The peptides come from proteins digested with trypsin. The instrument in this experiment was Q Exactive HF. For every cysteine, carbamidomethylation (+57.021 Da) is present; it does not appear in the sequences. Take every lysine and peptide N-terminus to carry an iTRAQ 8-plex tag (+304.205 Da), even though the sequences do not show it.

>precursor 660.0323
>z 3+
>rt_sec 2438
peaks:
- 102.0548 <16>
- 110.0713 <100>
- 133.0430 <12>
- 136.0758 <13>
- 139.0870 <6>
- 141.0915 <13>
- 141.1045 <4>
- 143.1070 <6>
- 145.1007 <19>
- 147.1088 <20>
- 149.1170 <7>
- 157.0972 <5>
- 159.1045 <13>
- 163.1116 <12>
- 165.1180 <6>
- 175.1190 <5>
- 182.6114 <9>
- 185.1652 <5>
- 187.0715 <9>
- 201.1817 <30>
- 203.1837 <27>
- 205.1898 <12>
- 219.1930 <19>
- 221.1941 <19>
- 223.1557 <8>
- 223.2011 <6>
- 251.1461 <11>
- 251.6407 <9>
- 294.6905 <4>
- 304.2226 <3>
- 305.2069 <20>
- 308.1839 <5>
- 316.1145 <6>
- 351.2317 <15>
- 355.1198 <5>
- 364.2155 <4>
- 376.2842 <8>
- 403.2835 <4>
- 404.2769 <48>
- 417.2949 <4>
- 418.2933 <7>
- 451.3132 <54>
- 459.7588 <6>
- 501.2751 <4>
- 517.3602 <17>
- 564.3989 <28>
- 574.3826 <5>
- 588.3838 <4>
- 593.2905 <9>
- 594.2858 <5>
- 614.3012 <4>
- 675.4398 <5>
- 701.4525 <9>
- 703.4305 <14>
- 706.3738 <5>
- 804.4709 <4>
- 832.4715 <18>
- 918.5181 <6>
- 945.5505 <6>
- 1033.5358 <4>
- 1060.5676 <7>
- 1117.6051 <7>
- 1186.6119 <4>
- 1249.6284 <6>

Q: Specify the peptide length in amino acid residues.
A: 12 amino acid residues.

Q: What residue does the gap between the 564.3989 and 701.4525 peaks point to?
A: Here the gap is 137.0536, a match for histidine (H) with its residue mass of 137.0589.

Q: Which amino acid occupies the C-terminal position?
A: Lysine, K.

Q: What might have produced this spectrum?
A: VLGEELDGCHLK (prob. 99%)

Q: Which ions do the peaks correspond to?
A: 102.0548 immonium E; 110.0713 immonium H; 133.0430 immonium C(cam); 187.0715 GE internal; 316.1145 GEE internal; 351.2317 y3^2; 376.2842 a1; 404.2769 b1; 451.3132 y1; 459.7588 y5^2; 517.3602 b2; 564.3989 y2; 574.3826 b3; 701.4525 y3; 703.4305 b4; 804.4709 a5; 832.4715 b5; 918.5181 y5; 945.5505 b6; 1033.5358 y6; 1060.5676 b7; 1117.6051 b8

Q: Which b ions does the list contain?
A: b1, b2, b3, b4, b5, b6, b7 and b8.

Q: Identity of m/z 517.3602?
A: The ion at m/z 517.3602 is b2, corresponding to the first 2 residues (VL), charge 1+.

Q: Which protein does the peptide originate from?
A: Nesprin-1 (SYNE1, A0A452EW00), residues 5456 to 5467 (not unique: other genes encoding it, 1).

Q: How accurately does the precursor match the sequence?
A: The m/z should be 660.0344 in theory, so the error is -3.2 ppm.